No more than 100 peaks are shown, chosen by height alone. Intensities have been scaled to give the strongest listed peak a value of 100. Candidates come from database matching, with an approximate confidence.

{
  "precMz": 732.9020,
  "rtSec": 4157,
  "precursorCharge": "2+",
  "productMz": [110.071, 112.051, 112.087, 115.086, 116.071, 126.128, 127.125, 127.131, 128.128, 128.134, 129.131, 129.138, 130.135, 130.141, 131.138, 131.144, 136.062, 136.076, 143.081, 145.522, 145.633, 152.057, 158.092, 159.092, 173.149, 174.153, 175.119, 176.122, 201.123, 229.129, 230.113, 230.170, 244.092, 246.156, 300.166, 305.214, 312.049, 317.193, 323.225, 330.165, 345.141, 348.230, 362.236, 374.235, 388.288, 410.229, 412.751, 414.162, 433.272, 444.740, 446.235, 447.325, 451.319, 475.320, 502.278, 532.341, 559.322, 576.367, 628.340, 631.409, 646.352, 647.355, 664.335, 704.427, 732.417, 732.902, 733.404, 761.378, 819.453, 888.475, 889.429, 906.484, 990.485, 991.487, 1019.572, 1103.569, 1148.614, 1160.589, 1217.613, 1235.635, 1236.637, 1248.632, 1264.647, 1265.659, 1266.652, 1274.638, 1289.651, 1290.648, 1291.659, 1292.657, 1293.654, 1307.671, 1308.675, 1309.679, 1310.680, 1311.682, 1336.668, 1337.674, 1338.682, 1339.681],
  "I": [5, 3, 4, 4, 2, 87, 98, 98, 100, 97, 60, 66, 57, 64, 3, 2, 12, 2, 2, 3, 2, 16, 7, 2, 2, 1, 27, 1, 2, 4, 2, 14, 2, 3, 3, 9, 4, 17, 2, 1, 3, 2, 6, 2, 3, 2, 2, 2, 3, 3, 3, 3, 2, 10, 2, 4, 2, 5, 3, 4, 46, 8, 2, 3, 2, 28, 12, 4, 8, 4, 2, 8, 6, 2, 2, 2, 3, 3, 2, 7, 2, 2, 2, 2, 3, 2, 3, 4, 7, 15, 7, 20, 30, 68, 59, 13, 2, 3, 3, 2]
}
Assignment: [TMTpro]-GITQDSIEAAR, probability 99%
Precursor mass error: -0.7 ppm | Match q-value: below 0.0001 | From protein: Protein phosphatase 1 regulatory subunit 16A (PPP1R16A, Q96I34) | Order not shown by the fragments: none
Interpreted peaks: y(1) = 175.119 | y(2) = 246.156 | y(3) = 317.193 | y(4) = 446.235 | y(5) = 559.322 | y(6) = 646.352 | y(7) = 761.378 | y(8) = 889.429 | y(9) = 990.485 | y(10) = 1103.569 | b(1) = 362.236 | b(2) = 475.320 | b(3) = 576.367 | b(4) = 704.427 | b(5) = 819.453 | b(6) = 906.484 | b(7) = 1019.572 | b(8) = 1148.614 | y(1)-NH3 = 158.092 | y(2)-NH3 = 229.129 | y(3)-NH3 = 300.166 | y(6)-H2O = 628.340 | b(6)-H2O = 888.475 | a(2) = 447.325 | p 2+ = 732.902 | int SIE = 330.165 | int TQD = 345.141 | Imm-R-NH3 = 112.087 | tag ion = 305.214 | reporter ion = 126.128 | reporter ion = 127.125 | reporter ion = 127.131 | reporter ion = 128.128 | reporter ion = 128.134 | reporter ion = 129.131 | reporter ion = 129.138 | reporter ion = 130.135 | reporter ion = 130.141 | reporter ion = 131.138 | reporter ion = 131.144 | y(1) 13C = 176.122 | y(6) 13C = 647.355 | p 2+ 13C = 733.404 | y(9) 13C = 991.487

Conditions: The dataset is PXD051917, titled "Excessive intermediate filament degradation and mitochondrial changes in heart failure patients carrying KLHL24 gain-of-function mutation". The sample was sourced from Homo sapiens. Digest: trypsin. How were the spectra acquired? On Orbitrap Exploris 480, using HCD.